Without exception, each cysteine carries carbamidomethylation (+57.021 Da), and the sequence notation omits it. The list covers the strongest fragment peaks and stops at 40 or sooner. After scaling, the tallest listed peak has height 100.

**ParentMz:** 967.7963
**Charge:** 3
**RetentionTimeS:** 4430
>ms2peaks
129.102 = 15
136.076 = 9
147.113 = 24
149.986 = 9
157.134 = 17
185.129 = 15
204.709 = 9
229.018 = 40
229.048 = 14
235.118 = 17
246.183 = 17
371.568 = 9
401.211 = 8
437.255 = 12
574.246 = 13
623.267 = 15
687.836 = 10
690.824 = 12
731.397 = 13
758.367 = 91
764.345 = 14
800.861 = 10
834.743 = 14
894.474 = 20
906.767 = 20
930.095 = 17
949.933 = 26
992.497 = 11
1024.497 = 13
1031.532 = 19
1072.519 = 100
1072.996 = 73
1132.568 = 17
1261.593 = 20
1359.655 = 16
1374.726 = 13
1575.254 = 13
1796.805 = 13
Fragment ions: 129.102 [y1-H2O], 136.076 [immonium Y], 147.113 [y1], 157.134 [a2], 185.129 [b2], 235.118 [internal-PH], 246.183 [y2], 623.267 [internal-PHLCD], 687.836 [y11++], 690.824 [b12++], 731.397 [y6], 758.367 [b7], 764.345 [b13++], 894.474 [y7], 992.497 [b9], 1031.532 [y8], 1072.519 [y17++], 1132.568 [y9], 1261.593 [y10], 1796.805 [y14]
Candidates: {"LATDKNDPHLCDFIETHYLN[Deamidated]EQVK": 0.60, "LATDKNDPHLCDFIETHYLNEQ[Deamidated]VK": 0.35}
The doubt is over which residue is modified.
Protein match: Ferritin heavy chain (FTH1, P02794); Location: 121-144; Protein's organism: Homo sapiens

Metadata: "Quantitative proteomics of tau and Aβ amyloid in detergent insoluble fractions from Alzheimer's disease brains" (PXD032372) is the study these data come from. The analysed material came from Homo sapiens. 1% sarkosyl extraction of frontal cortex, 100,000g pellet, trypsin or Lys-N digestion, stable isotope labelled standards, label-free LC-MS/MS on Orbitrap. Sample conditions: material: frontal cortex; clinical group: Alzheimer's disease. Digestion protease: trypsin. Run on Orbitrap Eclipse, fragmented with HCD.